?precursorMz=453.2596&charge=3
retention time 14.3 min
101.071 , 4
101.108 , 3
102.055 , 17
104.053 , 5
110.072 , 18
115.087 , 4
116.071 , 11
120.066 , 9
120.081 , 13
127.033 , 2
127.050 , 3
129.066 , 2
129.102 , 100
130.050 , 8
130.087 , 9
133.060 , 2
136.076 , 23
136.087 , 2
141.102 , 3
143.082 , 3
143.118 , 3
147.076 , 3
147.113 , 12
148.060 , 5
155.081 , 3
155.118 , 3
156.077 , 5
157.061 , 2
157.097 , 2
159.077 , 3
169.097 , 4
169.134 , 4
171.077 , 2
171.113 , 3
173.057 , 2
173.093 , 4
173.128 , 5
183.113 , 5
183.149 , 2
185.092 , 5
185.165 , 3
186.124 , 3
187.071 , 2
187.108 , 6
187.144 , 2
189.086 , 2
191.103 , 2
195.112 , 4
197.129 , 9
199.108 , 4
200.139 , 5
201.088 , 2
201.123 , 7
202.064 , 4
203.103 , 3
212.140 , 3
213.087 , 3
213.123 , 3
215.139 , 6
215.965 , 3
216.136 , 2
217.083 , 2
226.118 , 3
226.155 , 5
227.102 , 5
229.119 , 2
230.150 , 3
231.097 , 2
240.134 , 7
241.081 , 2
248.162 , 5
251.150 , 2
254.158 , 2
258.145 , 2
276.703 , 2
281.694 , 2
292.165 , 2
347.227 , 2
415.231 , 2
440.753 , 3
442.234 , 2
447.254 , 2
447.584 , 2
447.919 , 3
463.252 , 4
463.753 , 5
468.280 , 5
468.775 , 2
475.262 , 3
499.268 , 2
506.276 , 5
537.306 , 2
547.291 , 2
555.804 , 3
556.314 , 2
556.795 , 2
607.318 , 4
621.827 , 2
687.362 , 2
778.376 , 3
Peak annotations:
147.113: y1 +K
248.162: y2 +T
347.227: y3 +V
607.318: y5 +EM
778.376: y7 +GN
254.158: b2 +PR
440.753: b8++
506.276: b9++ +M
555.804: b10++ +V
129.102: y1-H2O
130.087: y1-NH3
230.150: y2-H2O
116.071: y2-NH3++
281.694: b5-H2O++
547.291: b10-NH3++
447.254: precursor-H2O+++
447.584: precursor-NH3+++
101.108: imm K
102.055: imm E
104.053: imm M
447.919: precursor-NH3+++ isotope
Likeliest peptide: PRVKVGNEMVTK (good)
Elemental formula: C58H104N18O17S | Monoisotopic mass: 1356.7548 Da | Error: +1.6 ppm | Explained intensity: 38% | Cleavages seen: 7 of 11 | Residues whose order the peaks leave open: P1-R2, V3-V5, G6-N7

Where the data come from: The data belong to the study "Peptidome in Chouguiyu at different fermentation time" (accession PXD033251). The specimen is from Siniperca chuatsi. Sample conditions: material: fermented fish (Chouguiyu); treatment: spontaneous fermentation; time: 8 days fermentation; extract: peptide extract (0.01 M HCl, ethanol deproteinised). No enzymatic digestion preceded the measurement of these peptides. Acquired on Q Exactive HF with HCD.